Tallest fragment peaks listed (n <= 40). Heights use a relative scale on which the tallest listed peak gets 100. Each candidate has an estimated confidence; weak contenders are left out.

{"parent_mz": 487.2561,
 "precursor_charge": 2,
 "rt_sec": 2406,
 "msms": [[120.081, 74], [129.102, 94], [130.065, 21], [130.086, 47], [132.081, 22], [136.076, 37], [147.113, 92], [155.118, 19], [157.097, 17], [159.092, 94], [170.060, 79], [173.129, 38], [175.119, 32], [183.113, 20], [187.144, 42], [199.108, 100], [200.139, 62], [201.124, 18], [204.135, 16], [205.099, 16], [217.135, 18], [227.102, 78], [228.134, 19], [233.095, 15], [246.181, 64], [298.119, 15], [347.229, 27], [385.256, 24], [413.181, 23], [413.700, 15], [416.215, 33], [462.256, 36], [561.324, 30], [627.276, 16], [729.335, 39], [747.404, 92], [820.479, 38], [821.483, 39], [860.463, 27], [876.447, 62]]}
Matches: {"PEWVDTVK": "high, 99%"}
Modifications: none; Calculated monoisotopic mass: 972.4916 Da; Precursor error: +6.2 ppm; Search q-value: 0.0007; From protein: Small ribosomal subunit protein eS19 (RPS19, P39019); Residues the ladder does not order: none
Ion assignments:
147.11,y1 +K
246.18,y2 +V
347.23,y3 +T
462.26,y4 +D
561.32,y5 +V
747.40,y6 +W
876.45,y7 +E
227.10,b2 +PE
413.18,b3 +W
627.28,b5 +VD
129.10,y1-18
130.09,y1-17
199.11,a2
173.13,internal-TV-28
183.11,internal-TV-18
201.12,internal-TV
159.09,immonium W

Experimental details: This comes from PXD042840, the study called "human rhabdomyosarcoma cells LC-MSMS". The origin of the sample is Homo sapiens. Sample details: strain: RD cell line; EV-A71 strain H; material: cells; medium: DMEM with 2% FBS; treatment: EV-A71 infection + vehicle (PBS); dose: MOI 0.01; time: 24 h. The protein sample was treated with trypsin for digestion. Fragmentation by HCD; spectra measured on Q Exactive HF.